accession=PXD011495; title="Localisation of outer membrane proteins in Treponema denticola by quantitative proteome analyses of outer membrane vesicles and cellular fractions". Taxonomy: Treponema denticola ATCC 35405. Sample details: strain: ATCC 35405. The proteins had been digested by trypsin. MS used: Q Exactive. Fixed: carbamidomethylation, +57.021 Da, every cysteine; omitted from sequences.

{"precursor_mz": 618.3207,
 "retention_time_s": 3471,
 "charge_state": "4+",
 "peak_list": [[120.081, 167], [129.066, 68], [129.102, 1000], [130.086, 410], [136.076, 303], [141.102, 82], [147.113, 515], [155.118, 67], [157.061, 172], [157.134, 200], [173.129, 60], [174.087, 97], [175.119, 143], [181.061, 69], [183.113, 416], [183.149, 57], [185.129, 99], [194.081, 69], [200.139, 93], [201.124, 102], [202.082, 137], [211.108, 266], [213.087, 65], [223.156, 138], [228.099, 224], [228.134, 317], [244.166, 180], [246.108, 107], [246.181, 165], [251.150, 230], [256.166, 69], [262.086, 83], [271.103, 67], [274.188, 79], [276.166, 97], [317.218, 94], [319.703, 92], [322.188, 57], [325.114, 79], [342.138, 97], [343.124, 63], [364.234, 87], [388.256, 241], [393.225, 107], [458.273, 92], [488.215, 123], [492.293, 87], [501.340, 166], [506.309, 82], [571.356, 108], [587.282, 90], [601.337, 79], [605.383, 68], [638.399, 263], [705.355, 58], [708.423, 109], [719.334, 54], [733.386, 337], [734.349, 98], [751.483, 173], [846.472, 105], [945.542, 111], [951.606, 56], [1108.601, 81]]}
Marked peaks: y1 +K = 147.113, y2 +V = 246.181, y3 +A = 317.218, y4 +A = 388.256, y5 +I = 501.340, y6 +H = 638.399, y6(2+) = 319.703, y7 +L = 751.483, y9 +SL = 951.606, b2 +LN = 228.134, y1-H2O = 129.102, y1-NH3 = 130.086, b2-NH3 = 211.108, a2 = 200.139, internal SSA-H2O = 228.099, internal SSA = 246.108, internal IAA = 256.166, internal HIA = 322.188, internal LLH = 364.234, internal HIAA = 393.225
Best hit: LNSSAINM(ox)KDEEGNSLLHIAAVK
Confidence: 90%
Precursor error: +0.1 ppm | Bond coverage: 9 of 22 | Observed mass: 2469.254 Da
Probable co-eluting peptide: KYVLPNFEVK, charge 2, m/z 618.85; its peaks: y6 = 733.386, y7 = 846.472, y8 = 945.542, y9 = 1108.601